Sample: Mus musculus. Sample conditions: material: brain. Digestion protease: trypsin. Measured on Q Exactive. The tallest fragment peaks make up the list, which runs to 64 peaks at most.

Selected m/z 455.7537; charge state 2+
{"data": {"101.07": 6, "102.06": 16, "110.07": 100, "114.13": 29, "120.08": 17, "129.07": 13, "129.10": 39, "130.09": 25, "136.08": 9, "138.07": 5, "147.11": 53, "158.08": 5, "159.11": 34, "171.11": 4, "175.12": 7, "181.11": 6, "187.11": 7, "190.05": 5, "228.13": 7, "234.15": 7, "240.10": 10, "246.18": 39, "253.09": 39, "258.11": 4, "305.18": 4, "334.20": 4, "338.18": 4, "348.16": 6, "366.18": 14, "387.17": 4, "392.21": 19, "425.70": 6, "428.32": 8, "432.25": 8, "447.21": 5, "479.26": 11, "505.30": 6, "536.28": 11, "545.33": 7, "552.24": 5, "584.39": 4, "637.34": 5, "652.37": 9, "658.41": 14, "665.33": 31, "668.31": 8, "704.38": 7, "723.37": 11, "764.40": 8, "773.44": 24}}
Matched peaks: y1 at 147.11, y2 at 246.18, y4 at 432.25, y5 at 545.33, y6 at 658.41, y7 at 773.44, b2 at 253.09, b3 at 366.18, b4 at 479.26, b5 at 536.28, b6 at 665.33, b7 at 764.40, y1-H2O at 129.10, y1-NH3 at 130.09, b3-H2O at 348.16, a3 at 338.18, internal IG at 171.11, immonium E at 102.06, immonium H at 110.07
Assignment: HDIIGEVK (prob. 0.99)
Mods: none
Molecular formula: C40H67N11O13
Monoisotopic mass: 909.4920 Da
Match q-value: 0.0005
Neutral mass: 909.493 Da
Residues the ladder does not order: none